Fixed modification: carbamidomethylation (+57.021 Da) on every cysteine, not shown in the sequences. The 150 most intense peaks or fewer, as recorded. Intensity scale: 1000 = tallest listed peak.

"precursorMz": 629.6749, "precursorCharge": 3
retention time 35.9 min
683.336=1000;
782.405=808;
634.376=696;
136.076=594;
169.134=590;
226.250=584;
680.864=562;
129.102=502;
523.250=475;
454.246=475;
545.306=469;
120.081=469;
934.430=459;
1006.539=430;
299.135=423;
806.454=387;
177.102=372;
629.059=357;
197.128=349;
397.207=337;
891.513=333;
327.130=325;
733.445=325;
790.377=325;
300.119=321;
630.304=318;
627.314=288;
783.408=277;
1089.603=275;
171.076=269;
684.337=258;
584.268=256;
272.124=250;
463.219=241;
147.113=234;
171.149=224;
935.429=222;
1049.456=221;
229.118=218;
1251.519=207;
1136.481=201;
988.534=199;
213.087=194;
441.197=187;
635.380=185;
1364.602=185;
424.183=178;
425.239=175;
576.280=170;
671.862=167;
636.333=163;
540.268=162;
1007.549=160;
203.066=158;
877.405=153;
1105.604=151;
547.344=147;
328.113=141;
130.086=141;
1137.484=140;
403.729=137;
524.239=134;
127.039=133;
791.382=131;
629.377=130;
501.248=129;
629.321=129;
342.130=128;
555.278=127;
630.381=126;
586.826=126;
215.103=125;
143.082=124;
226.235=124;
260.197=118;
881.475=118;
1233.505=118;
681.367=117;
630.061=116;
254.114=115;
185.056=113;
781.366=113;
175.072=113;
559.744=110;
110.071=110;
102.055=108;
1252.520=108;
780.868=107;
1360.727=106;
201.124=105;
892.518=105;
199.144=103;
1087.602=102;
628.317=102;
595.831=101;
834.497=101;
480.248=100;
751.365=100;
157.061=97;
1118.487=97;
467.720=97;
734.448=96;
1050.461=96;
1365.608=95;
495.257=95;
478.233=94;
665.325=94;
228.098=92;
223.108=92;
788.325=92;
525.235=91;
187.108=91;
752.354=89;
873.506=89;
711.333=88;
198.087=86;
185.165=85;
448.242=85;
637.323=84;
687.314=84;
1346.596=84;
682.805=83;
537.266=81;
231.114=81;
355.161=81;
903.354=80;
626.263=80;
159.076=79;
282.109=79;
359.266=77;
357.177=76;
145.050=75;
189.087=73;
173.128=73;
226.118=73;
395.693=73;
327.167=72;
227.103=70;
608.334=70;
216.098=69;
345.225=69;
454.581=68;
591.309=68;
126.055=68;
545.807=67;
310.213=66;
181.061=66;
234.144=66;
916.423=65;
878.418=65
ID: GGKPDEVVVDGTVSSTVLK
Confidence: almost certain
Mods: none
Monoisotopic mass: 1885.9997 Da
Explained intensity: 29%
Protein: Collagen alpha-1(XIV) chain (COL14A1, Q05707)
Peak annotations:
- Imm-E, 102.055
- y(1)-H2O+, 129.102
- y(1)-NH3+, 130.086
- y(1)+, 147.113
- b(3)-NH3+, 226.118
- y(2)+, 260.197
- internal-VDG, 272.124
- internal-PDE, 342.130
- y(3)+, 359.266
- internal-PDEV, 441.197
- y(10)-NH3++, 495.257
- internal-PDEVV, 540.268
- y(5)+, 547.344
- b(6)+, 584.268
- y(6)+, 634.376
- y(6)+ iso1, 635.380
- b(7)-H2O+, 665.325
- b(7)+, 683.336
- b(7)+ iso1, 684.337
- y(7)+, 733.445
- y(7)+ iso1, 734.448
- b(8)+, 782.405
- b(8)+ iso1, 783.408
- y(8)+, 834.497
- y(9)-H2O+, 873.506
- b(9)+, 881.475
- y(9)+, 891.513
- y(9)+ iso1, 892.518
- y(10)-H2O+, 988.534
- y(10)+, 1006.539
- y(10)+ iso1, 1007.549
- y(11)-H2O+, 1087.602
- y(11)+, 1105.604

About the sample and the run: Taxon: Homo sapiens. Tissue homogenates; tau immunoprecipitated with antibody cocktail, reduced/alkylated, on-bead trypsin digestion, HLB desalting; nanoLC C18 (HSS T3) 55 min gradient on Orbitrap Exploris 480, positive mode DDA with HCD. The proteins were cleaved with trypsin. Fragmentation: HCD; instrument: Orbitrap Exploris 480.